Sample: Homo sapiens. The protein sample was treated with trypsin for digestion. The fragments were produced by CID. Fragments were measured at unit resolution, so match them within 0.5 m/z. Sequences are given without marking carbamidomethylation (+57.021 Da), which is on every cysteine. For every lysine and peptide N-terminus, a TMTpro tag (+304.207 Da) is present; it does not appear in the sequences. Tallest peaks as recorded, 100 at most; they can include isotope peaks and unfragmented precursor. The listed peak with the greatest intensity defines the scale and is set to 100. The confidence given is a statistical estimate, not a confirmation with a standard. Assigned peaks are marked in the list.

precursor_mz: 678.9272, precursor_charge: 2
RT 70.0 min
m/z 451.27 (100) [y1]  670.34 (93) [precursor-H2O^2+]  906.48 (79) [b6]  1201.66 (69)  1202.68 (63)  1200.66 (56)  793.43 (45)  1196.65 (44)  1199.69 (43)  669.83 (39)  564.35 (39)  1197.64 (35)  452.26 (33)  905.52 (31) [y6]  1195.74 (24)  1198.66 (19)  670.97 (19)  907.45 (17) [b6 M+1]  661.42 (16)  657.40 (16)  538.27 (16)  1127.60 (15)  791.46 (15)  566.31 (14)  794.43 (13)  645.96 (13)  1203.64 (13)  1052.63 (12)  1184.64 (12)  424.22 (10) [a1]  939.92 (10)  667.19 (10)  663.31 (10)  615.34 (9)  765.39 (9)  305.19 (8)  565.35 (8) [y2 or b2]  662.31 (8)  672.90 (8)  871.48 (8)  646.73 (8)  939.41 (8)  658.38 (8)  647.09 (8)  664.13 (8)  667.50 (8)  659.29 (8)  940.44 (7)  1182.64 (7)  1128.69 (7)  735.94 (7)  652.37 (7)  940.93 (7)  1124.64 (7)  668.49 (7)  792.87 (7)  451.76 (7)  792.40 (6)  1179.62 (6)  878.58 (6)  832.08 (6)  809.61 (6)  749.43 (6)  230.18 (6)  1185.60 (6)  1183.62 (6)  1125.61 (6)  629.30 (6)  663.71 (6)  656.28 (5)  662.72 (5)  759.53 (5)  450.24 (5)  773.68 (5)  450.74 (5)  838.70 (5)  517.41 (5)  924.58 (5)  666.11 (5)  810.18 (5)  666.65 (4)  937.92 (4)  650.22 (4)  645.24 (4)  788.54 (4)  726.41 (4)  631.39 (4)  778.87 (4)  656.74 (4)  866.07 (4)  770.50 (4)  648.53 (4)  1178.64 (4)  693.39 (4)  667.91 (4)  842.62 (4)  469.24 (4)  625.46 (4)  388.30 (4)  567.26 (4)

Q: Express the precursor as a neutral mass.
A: Computed: 1355.840 Da. Method: (m/z − 1.00728) × 2.

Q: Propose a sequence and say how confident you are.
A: FLGIGNK
Match confidence: 85%

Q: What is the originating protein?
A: Sterile alpha motif domain-containing protein 9 (SAMD9, Q5K651), residues 941 to 947.

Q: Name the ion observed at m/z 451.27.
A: Peak m/z 451.27 -> y1: the last residue (K), charge 1+.